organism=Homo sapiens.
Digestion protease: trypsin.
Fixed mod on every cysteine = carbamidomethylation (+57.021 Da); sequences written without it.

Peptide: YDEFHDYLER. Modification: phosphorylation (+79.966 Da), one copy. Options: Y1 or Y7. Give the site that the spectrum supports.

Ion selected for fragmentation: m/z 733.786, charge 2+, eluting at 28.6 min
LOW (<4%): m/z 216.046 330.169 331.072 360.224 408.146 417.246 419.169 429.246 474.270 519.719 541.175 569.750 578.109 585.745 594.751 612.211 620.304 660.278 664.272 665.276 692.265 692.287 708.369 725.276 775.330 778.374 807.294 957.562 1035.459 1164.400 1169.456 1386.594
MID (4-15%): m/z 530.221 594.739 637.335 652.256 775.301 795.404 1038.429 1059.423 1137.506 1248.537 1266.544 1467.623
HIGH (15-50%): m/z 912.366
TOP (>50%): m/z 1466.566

Position of the modification: Y7. Written out: YDEFHDY(+79.97)LER. y9++ at 652.256, y5+ at 775.301 and y6+ at 912.366: consistent with Y7, not with Y1.

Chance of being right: 99%
Fragment annotation: y3+ = 417.246, y4+ = 660.278, y5+ = 775.301, y6+ = 912.366, y7+ = 1059.423, y7++ = 530.221, y8++ = 594.739, y9++ = 652.256, b3+ = 408.146, b5+ = 692.265, b6+ = 807.294, y8-H2O++ = 585.745, a5+ = 664.272, prec-NH3++ = 725.276, prec+ = 1466.566